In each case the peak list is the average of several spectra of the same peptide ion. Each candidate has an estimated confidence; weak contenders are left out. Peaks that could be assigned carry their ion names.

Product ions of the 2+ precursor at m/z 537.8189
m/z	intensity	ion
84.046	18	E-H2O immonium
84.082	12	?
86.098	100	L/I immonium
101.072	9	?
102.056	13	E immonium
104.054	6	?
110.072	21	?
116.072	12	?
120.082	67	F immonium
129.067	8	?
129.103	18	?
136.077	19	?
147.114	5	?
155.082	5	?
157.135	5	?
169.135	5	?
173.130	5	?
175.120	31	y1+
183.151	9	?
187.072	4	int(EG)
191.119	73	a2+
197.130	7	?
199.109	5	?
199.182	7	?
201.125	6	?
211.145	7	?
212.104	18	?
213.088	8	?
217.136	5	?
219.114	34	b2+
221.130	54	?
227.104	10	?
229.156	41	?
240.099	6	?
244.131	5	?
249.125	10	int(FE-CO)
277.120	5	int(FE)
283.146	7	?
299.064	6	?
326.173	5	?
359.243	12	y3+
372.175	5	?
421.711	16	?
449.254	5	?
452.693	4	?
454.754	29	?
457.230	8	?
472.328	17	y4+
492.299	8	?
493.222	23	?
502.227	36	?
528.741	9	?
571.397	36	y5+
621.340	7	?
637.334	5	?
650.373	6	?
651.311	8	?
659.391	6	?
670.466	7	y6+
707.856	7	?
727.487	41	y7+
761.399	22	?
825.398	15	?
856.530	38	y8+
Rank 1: AFEGVVIAIR [high]
Chemical formula: C50H83N13O13 | Calculated monoisotopic mass: 1073.6233 Da | Explained intensity: 48% | Bonds covered: 7 of 9 | Protein match: Large ribosomal subunit protein bL19 (rplS, P0A7K6) | Species: Escherichia coli | Order not fixed by the main ion series: A1-F2, A8-I9

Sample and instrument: The sample was sourced from Escherichia coli. Fragmentation technique: HCD.